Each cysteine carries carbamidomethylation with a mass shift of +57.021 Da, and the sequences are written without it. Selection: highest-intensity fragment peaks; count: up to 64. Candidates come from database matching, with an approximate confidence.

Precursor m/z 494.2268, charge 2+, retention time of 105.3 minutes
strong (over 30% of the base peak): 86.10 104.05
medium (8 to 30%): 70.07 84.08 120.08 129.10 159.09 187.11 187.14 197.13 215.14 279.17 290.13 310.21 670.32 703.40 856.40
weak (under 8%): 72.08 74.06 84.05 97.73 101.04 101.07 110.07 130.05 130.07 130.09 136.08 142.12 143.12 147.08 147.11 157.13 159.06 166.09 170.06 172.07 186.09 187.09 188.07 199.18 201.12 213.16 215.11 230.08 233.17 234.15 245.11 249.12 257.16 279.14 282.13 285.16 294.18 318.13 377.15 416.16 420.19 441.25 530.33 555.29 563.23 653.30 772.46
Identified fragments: 147.11 y1+, 294.18 y2+, 441.25 y3+, 555.29 y4+, 670.32 y5+, 856.40 y6+, 318.13 b2+, 129.10 y1-H2O+, 130.09 y1-NH3+, 653.30 y5-NH3+, 420.19 y6-NH3++, 290.13 a2+, 377.15 int(DNF), 416.16 int(WDN), 563.23 int(WDNF), 84.08 immonium K-NH3, 104.05 immonium M, 120.08 immonium F, 159.09 immonium W
Best match: MWDNFFK (0.99)
PTMs: none | Formula: C48H62N10O11S | Theoretical neutral mass: 986.4320 Da | Mass error: +7.1 ppm | Bond coverage: 6 of 6 | Measured neutral mass: 986.439 Da | Cleavage: one end was not made by the enzyme | Order not shown by the fragments: none

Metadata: Organism: Nematostella vectensis. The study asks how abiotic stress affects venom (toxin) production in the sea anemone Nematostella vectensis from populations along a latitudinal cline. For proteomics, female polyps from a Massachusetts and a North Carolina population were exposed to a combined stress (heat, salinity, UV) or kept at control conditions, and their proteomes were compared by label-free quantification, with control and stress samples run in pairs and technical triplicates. Experimental condition: material: whole polyps (3 females pooled); strain: North Carolina population; treatment: control (20 °C, normal conditions). Digestion of the proteins employed trypsin. Mass spectrometer: Q Exactive. Fragmentation method: HCD.